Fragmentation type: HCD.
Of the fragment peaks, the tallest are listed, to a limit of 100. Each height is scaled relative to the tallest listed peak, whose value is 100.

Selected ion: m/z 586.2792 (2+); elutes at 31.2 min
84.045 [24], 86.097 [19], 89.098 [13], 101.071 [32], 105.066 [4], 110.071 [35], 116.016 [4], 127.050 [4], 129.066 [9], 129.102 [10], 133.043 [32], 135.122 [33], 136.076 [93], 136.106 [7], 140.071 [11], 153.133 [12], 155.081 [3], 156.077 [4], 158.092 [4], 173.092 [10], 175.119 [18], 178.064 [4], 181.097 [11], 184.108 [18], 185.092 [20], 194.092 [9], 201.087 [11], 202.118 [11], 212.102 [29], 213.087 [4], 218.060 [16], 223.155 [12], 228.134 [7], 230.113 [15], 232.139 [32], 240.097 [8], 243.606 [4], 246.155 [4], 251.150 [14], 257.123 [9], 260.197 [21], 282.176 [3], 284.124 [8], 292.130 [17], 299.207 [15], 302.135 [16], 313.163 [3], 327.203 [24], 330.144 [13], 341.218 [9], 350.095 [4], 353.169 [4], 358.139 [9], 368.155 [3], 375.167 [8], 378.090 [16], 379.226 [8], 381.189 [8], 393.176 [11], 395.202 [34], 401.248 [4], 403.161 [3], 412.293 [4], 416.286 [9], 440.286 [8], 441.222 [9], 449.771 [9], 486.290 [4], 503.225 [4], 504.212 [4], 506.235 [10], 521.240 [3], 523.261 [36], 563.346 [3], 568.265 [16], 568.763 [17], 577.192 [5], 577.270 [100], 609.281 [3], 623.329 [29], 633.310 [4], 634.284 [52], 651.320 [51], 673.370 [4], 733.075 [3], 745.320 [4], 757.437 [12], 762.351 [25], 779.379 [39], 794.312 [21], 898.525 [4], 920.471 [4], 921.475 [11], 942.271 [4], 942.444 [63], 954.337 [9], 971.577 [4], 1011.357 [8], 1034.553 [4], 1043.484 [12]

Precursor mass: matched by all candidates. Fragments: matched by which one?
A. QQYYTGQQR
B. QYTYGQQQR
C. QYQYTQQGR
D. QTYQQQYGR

D - QTYQQQYGR. Ion types: b and y; matched: 3 for A, 5 for B, 4 for C and 11 for D.

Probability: 0.99
Identified fragments:
175.119,y1
232.139,y2
395.202,y3
523.261,y4
651.320,y5
779.379,y6
942.444,y7
1043.484,y8
230.113,b2
393.176,b3
521.240,b4
158.092,y1-NH3
506.235,y4-NH3
762.351,y6-NH3
212.102,b2-H2O
213.087,b2-NH3
375.167,b3-H2O
503.225,b4-H2O
504.212,b4-NH3
101.071,a1
202.118,a2
577.270,p-H2O++
257.123,internal QQ
292.130,internal YQ
84.045,Q-NH3 immonium
136.076,Y immonium